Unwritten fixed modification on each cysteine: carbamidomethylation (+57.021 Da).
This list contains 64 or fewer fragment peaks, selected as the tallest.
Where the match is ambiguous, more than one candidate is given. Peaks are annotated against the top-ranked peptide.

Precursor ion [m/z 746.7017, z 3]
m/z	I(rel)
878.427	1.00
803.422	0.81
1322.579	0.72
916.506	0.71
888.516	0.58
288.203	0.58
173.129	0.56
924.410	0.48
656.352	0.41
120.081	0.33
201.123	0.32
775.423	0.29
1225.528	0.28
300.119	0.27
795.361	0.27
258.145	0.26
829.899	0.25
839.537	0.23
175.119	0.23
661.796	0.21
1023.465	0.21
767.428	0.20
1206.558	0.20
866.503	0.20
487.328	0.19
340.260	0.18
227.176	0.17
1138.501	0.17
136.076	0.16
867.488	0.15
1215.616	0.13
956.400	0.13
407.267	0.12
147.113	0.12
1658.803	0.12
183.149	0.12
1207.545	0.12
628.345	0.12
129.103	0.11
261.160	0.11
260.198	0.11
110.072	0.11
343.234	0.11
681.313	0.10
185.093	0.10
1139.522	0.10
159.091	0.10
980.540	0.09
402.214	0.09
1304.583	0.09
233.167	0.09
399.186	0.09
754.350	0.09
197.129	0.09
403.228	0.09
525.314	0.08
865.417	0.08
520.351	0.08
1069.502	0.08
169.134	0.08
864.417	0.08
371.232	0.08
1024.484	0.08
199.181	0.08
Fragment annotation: 175.119 is y1 | 288.203 is y2 | 403.228 is y3 | 681.313 is y5 | 795.361 is y6 | 924.410 is y7 | 1023.465 is y8 | 1138.501 is y9 | 1225.528 is y10 | 1322.579 is y11 | 661.796 is y11++ | 525.314 is b5 | 656.352 is b6 | 803.422 is b7 | 402.214 is b7++ | 916.506 is b8 | 1215.616 is b11 | 1304.583 is y11-H2O | 775.423 is a7 | 888.516 is a8 | 185.093 is int. PS | 261.160 is int. FI | 300.119 is int. PSD | 399.186 is int. PSDV | 120.081 is F immonium | 136.076 is Y immonium
Match: GRPITMFIPSDVENYDDIR - 0.99
Molecular formula: C98H152N26O32S; Calculated monoisotopic mass: 2237.0787 Da; Precursor mass error: +2.1 ppm; Explained intensity: 54%; Protein match: Echinoderm microtubule-associated protein-like 4 (EML4, A0AAA9S0H3); Position in protein: 261-279

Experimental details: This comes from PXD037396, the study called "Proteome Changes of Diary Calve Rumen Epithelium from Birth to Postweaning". Source species: Bos taurus. The sample: strain: Holstein; material: rumen epithelium. Cleaved with trypsin. Instrument: Q Exactive HF, HCD.